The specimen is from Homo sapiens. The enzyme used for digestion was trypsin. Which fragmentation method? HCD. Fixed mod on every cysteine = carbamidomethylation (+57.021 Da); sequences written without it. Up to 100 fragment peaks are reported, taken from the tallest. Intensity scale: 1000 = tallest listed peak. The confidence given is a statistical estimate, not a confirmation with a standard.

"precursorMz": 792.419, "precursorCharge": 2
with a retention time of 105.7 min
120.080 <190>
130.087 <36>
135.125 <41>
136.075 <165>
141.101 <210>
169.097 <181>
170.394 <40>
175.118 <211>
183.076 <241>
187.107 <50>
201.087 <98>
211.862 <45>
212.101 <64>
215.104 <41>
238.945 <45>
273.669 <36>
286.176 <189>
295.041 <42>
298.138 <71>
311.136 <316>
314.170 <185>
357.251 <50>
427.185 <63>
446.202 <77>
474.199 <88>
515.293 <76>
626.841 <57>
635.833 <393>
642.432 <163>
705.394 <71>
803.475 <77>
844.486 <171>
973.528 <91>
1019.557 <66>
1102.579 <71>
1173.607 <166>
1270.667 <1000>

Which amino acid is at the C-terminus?
Arginine [R].

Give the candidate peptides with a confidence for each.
{"(ac)-SAIPAEESDQLLIR": "confident"}

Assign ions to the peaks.
y1+ +R = 175.118 | y5+ = 642.432 | y7+ +SD = 844.486 | y8+ +E = 973.528 | y9+ +E = 1102.579 | y10+ +A = 1173.607 | y11+ +P = 1270.667 | y11++ = 635.833 | b2+ +(ac)-SA = 201.087 | b3+ +I = 314.170 | b2-H2O+ = 183.076 | a3+ = 286.176 | int(PA-CO) = 141.101 | int(PA) = 169.097 | int(PAE) = 298.138